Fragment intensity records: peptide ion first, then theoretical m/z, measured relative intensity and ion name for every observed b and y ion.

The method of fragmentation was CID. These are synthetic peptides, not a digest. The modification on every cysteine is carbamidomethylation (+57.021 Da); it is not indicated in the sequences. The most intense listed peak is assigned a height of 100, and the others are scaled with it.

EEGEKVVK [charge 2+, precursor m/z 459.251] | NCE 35
147.113/40 <y1>
246.181/29 <y2>
259.092/18 <b2>
287.129/3 <b5++>
316.114/2 <b3>
330.208/48 <y6++>
336.664/6 <b6++>
345.250/21 <y3>
386.198/43 <b7++>
394.729/65 <y7++>
445.157/40 <b4>
473.345/32 <y4>
573.251/8 <b5>
602.387/22 <y5>
659.409/100 <y6>
672.320/8 <b6>
771.388/44 <b7>
788.451/7 <y7>

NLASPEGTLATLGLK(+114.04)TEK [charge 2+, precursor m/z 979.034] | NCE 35
299.171/9 <b3>
377.203/18 <y3>
386.203/23 <b4>
483.256/2 <b5>
594.353/2 <y10++>
612.299/4 <b6>
619.341/31 <y4>
644.877/1 <y11++>
669.320/3 <b7>
673.388/5 <y12++>
732.425/17 <y5>
737.909/4 <y13++>
770.368/8 <b8>
786.436/85 <y14++>
789.446/100 <y6>
829.952/56 <y15++>
841.460/2 <b16++>
865.470/59 <y16++>
883.452/15 <b9>
902.531/42 <y7>
905.981/9 <b17++>
922.012/30 <y17++>
954.489/16 <b10>
1003.578/61 <y8>
1055.537/6 <b11>
1074.615/58 <y9>
1168.621/12 <b12>
1187.699/34 <y10>
1225.642/6 <b13>
1288.747/13 <y11>
1338.726/6 <b14>
1345.769/24 <y12>
1474.811/3 <y13>
1571.864/99 <y14>
1580.864/11 <b15>
1658.896/22 <y15>
1681.912/3 <b16>
1729.933/3 <y16>
1810.954/3 <b17>

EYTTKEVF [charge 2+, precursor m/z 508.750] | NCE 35
166.086/100 <y1>
265.155/26 <y2>
293.113/10 <b2>
362.697/12 <y6++>
376.677/2 <b6++>
394.197/10 <y3>
426.211/21 <b7++>
444.229/7 <y7++>
522.292/19 <y4>
623.340/17 <y5>
724.388/29 <y6>
752.346/5 <b6>
851.415/40 <b7>

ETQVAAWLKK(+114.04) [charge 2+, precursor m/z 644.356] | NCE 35
231.098/1 <b2>
261.156/46 <y1>
359.156/12 <b3>
389.251/45 <y2>
415.748/2 <y6++>
458.225/25 <b4>
502.335/52 <y3>
514.282/5 <b9++>
529.262/25 <b5>
579.835/18 <y9++>
600.299/25 <b6>
688.414/88 <y4>
759.451/94 <y5>
786.378/16 <b7>
830.488/100 <y6>
899.462/22 <b8>
929.557/26 <y7>
1027.557/38 <b9>
1057.615/5 <y8>

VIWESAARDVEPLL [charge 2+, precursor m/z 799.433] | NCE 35
245.186/2 <y2>
342.239/38 <y3>
471.281/11 <y4>
492.280/1 <y9++>
528.282/1 <b4>
615.314/2 <b5>
628.817/5 <b11++>
677.344/19 <b12++>
685.377/4 <y6>
686.351/5 <b6>
693.357/5 <y12++>
733.886/22 <b13++>
749.899/2 <y13++>
757.388/3 <b7>
841.478/4 <y7>
912.515/4 <y8>
913.489/6 <b8>
983.552/2 <y9>
1028.516/2 <b9>
1070.584/2 <y10>
1127.584/34 <b10>
1256.627/100 <b11>

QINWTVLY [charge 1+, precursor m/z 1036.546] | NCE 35
356.193/3 <b3>
542.272/10 <b4>
643.320/8 <b5>
681.361/5 <y5>
742.388/93 <b6>
795.404/3 <y6>
855.472/100 <b7>

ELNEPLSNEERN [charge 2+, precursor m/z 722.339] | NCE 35
243.134/1 <b2>
289.162/6 <y2>
357.177/3 <b3>
418.204/8 <y3>
479.733/15 <y8++>
486.219/15 <b4>
544.254/3 <y9++>
547.247/9 <y4>
583.272/3 <b5>
601.276/21 <y10++>
656.312/25 <b11++>
657.818/5 <y11++>
661.290/17 <y5>
696.356/9 <b6>
748.322/28 <y6>
783.388/3 <b7>
861.406/4 <y7>
897.431/2 <b8>
958.459/100 <y8>
1026.474/2 <b9>
1087.501/9 <y9>
1155.516/3 <b10>
1201.544/4 <y10>

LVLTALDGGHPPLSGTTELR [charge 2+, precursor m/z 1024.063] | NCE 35
498.329/2 <b5>
535.796/2 <y10++>
611.413/1 <b6>
661.347/4 <y13++>
676.362/3 <y6>
718.860/1 <y14++>
726.440/5 <b7>
763.394/4 <y7>
765.420/2 <b16++>
775.402/2 <y15++>
783.461/1 <b8>
810.921/3 <y16++>
840.483/3 <b9>
861.444/6 <y17++>
876.479/1 <y8>
917.987/7 <y18++>
973.531/7 <y9>
977.541/47 <b10>
1070.584/100 <y10>
1074.594/2 <b11>
1207.643/7 <y11>
1264.664/3 <y12>
1284.731/3 <b13>
1321.686/31 <y13>
1371.763/1 <b14>
1436.713/6 <y14>
1549.797/3 <y15>
1620.834/2 <y16>
1759.922/3 <b18>
1873.007/2 <b19>

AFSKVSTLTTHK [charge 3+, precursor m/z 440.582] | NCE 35
147.113/1 <y1>
219.113/13 <b2>
243.637/3 <y4++>
300.179/4 <y5++>
306.145/1 <b3>
350.703/2 <y6++>
385.219/8 <y3>
394.219/4 <y7++>
417.740/1 <b8++>
434.240/38 <b4>
468.263/5 <b9++>
486.267/32 <y4>
507.801/5 <y9++>
533.308/7 <b5>
551.317/100 <y10++>
587.317/6 <b11++>
599.351/6 <y5>
620.340/2 <b6>
624.851/16 <y11++>
700.399/1 <y6>
721.388/11 <b7>
787.431/2 <y7>
834.472/2 <b8>
886.499/3 <y8>

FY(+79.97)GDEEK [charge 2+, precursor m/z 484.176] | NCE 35
147.113/3 <y1>
276.155/33 <y2>
391.105/57 <b2>
405.198/15 <y3>
448.127/5 <b3>
520.225/3 <y4>
563.154/34 <b4>
577.246/100 <y5>
692.196/41 <b5>
820.276/29 <y6>
821.239/14 <b6>

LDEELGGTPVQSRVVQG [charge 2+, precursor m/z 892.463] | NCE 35
303.166/2 <y3>
358.161/1 <b3>
487.203/8 <b4>
535.801/1 <y10++>
558.336/6 <y5>
600.288/7 <b5>
645.368/16 <y6>
649.365/4 <y13++>
657.309/4 <b6>
691.849/2 <b13++>
714.330/5 <b7>
741.383/7 <b14++>
773.426/22 <y7>
778.407/9 <y15++>
790.918/28 <b15++>
815.378/29 <b8>
835.921/2 <y16++>
854.947/56 <b16++>
872.495/2 <y8>
969.548/100 <y9>
1011.499/6 <b10>
1070.595/12 <y10>
1127.617/17 <y11>
1139.558/6 <b11>
1184.638/41 <y12>
1226.590/3 <b12>
1297.722/7 <y13>
1382.691/4 <b13>
1481.759/11 <b14>
1580.828/30 <b15>